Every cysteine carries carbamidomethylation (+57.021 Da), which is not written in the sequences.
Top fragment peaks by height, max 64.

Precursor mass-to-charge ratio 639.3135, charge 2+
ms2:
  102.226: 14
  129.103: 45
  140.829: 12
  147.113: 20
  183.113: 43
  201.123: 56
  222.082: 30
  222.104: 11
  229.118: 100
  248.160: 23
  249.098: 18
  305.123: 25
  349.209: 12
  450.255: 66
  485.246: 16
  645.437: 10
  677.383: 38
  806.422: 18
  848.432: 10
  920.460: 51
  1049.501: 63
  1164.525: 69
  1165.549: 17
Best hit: IDENENITTTK
Estimated confidence: very high, 99%
Mods: none
Matched intensity: 73%
Backbone bonds with an ion: 9 of 10
Taxon: Psylliodes chrysocephalus
Order taken from the database: N6-I7
Peak annotations: y1-H2O+ (129.10); y1+ (147.11); a2+ (201.12); b2+ (229.12); y2+ (248.16); y3+ (349.21); y4+ (450.26); y6+ (677.38); y7+ (806.42); y8+ (920.46); y9+ (1049.50); y10+ (1164.53)

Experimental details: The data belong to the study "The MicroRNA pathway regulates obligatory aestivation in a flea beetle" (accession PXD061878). Sample species: Psylliodes chrysocephalus. Sample conditions: material: whole body, adult females (pool of 4). Enzyme used for proteolysis: trypsin. Recorded with HCD fragmentation (instrument: Q Exactive).